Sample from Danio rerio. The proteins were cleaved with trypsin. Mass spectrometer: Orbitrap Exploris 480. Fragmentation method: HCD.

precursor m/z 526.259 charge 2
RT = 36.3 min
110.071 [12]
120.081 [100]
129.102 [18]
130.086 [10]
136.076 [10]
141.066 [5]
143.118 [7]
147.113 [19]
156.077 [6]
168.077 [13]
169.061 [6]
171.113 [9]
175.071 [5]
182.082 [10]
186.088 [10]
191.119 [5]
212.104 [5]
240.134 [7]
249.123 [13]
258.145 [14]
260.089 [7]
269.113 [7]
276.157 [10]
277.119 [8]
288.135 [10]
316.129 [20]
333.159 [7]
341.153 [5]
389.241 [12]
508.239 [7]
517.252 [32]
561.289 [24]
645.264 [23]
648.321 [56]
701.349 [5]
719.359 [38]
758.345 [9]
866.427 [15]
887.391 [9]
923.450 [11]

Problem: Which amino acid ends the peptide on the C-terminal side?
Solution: K, that is, lysine.

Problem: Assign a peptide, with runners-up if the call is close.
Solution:
* QGFASGDLEK [99%]

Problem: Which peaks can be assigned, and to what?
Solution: {"120.081": "F immonium", "129.102": "y1-H2O+", "130.086": "y1-NH3+", "147.113": "y1+", "168.077": "b2-H2O+", "169.061": "b2-NH3+", "186.088": "b2+", "258.145": "y2-H2O+", "260.089": "int(SGD)", "276.157": "y2+", "316.129": "b3-NH3+", "333.159": "b3+", "389.241": "y3+", "517.252": "prec-H2O++", "561.289": "y5+", "645.264": "b7-H2O+", "648.321": "y6+", "701.349": "y7-H2O+", "719.359": "y7+", "758.345": "b8-H2O+", "866.427": "y8+", "887.391": "b9-H2O+", "923.450": "y9+"}